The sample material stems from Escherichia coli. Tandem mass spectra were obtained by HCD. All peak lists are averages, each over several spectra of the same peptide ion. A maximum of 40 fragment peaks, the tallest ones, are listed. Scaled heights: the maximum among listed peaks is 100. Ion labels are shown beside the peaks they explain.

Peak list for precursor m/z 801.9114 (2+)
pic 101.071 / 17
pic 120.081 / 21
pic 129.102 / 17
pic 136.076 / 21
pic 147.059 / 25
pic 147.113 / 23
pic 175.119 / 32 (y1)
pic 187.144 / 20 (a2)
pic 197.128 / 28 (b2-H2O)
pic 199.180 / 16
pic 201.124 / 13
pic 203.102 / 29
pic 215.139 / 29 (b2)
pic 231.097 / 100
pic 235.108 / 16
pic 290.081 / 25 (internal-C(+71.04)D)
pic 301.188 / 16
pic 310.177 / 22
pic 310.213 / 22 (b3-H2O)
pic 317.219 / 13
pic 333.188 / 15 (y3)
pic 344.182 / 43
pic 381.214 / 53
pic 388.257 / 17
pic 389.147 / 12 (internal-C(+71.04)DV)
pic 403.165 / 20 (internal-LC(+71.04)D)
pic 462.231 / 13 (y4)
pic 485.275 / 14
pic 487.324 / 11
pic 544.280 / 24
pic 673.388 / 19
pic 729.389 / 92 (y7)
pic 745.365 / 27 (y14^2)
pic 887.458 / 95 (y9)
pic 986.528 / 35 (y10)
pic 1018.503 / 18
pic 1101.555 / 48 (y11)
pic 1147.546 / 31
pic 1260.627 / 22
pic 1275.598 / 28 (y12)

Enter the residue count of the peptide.
Length: 15 residues.

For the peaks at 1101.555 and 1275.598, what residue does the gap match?
Here the gap is 174.043, a match for cysteine (C) with propionamide with its residue mass of 174.046.

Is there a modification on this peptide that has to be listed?
Yes, the peptide bears propionamide on C4.

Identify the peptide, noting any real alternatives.
LTLC(+71.04)DVSAPAVEASR [99%]

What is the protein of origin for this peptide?
Ribosomal RNA small subunit methyltransferase C (rsmC, P39406), residues 223 to 237.

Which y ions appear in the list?
y1, y3, y4, y7, y9, y10, y11, y12 and y14.

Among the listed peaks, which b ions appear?
b2.